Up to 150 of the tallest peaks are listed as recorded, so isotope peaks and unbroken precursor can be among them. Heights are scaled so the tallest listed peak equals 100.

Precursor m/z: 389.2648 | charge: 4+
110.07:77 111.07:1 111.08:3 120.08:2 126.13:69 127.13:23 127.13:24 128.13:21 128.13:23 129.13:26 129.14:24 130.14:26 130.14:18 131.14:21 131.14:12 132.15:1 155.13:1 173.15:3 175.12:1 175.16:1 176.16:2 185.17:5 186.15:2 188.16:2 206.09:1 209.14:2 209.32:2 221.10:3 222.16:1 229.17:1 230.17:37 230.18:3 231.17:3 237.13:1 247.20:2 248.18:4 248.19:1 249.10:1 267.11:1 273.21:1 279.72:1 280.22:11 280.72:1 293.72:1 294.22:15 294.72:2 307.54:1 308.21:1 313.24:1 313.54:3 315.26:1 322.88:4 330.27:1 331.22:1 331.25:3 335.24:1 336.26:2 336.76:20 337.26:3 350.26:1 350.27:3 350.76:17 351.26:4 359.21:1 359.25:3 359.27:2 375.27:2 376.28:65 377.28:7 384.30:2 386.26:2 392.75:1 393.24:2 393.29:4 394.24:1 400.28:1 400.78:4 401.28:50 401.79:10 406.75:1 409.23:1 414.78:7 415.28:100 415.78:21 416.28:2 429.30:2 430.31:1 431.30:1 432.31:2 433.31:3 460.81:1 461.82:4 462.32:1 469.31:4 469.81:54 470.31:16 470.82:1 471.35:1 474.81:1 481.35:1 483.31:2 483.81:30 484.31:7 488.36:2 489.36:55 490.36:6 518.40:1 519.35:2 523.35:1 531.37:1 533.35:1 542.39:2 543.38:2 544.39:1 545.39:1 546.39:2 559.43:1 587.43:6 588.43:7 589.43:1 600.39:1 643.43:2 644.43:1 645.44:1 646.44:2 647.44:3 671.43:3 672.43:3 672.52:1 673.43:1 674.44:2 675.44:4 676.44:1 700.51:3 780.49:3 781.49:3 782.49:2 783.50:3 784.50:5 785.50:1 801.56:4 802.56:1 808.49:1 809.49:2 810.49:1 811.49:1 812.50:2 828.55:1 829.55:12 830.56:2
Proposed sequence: (tmt)-K(tmt)LEHVIK(tmt)
Probability: 0.99
Also possible: -
Elemental formula: C64[13C]12H131N14[15N]3O16
Precursor error: +1.8 ppm
Share of listed intensity explained: 70%
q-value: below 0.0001
Measured neutral mass: 1553.030 Da
Residues the ladder does not order: none
Ions assigned: 110.07 H immonium, 111.08 H immonium+i, 126.13 reporter, 127.13 reporter, 127.13 reporter, 128.13 reporter, 128.13 reporter, 129.13 reporter, 129.14 reporter, 130.14 reporter, 130.14 reporter, 131.14 reporter, 131.14 reporter, 132.15 reporter+i, 209.14 int(HV-CO), 230.17 whole tag, 231.17 whole tag+i, 237.13 int(HV), 249.10 int(EH-H2O), 267.11 int(EH), 294.22 b1²⁺, 294.72 b1²⁺+i, 322.88 b4³⁺, 350.76 b2²⁺, 351.26 b2²⁺+i, 359.25 y1-NH3, 376.28 y1, 377.28 y1+i, 415.28 b3²⁺, 415.78 b3²⁺+i, 416.28 b3²⁺+2i, 471.35 y2-H2O, 474.81 b4-H2O²⁺, 483.81 b4²⁺, 484.31 b4²⁺+i, 489.36 y2, 490.36 y2+i, 533.35 b5²⁺, 559.43 a1, 587.43 b1, 588.43 y3, 589.43 y3+i, 672.52 a2, 700.51 b2, 801.56 a3, 802.56 a3+i, 829.55 b3, 830.56 b3+i

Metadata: Derived from Homo sapiens. For digestion, trypsin was used. For these measurements the instrument was Q Exactive HF and fragmentation was done by HCD.